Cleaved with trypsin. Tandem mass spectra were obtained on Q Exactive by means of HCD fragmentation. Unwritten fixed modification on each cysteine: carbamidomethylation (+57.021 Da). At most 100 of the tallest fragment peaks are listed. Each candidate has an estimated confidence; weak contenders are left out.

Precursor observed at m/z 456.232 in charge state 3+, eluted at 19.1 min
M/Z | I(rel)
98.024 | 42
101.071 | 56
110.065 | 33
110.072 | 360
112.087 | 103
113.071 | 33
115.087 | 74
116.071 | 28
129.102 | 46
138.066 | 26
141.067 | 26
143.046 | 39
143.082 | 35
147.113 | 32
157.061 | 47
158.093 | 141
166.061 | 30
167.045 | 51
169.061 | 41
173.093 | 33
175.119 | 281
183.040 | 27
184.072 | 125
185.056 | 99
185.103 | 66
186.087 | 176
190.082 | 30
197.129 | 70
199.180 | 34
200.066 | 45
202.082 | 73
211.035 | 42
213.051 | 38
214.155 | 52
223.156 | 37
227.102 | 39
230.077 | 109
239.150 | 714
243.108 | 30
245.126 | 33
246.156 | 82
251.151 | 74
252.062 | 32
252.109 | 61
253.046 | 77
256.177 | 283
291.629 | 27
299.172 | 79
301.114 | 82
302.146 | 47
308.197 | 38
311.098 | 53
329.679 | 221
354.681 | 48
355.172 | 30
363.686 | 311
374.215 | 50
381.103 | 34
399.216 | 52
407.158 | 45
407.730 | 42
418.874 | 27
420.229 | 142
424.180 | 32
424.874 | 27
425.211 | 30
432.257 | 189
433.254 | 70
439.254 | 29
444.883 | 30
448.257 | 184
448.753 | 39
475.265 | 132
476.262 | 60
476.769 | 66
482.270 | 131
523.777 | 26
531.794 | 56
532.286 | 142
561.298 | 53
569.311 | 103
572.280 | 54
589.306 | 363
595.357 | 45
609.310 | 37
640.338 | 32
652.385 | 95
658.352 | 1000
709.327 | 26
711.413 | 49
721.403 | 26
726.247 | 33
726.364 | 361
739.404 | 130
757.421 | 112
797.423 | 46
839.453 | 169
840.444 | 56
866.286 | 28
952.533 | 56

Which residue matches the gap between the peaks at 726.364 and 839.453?
The spacing comes out at 113.089. That corresponds to leucine or isoleucine (L/I), residue mass 113.084.

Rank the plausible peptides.
1. NDGQLLHNTQAR	very high

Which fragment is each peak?
y1 (175.119), y2 (246.156), y3 (374.215), y4 (475.265), y5 (589.306), y6 (726.364), y6++ (363.686), y7 (839.453), y7++ (420.229), y8 (952.533), y8++ (476.769), y10++ (569.311), b2 (230.077), y1-NH3 (158.093), y5-NH3 (572.280), y6-H2O++ (354.681), y6-NH3++ (355.172), y9-H2O++ (531.794), y9-NH3++ (532.286), b2-NH3 (213.051), a2 (202.082), int GQL (299.172), int DGQ (301.114), Imm-Q (101.071), Imm-H (110.072), Imm-R-NH3 (112.087)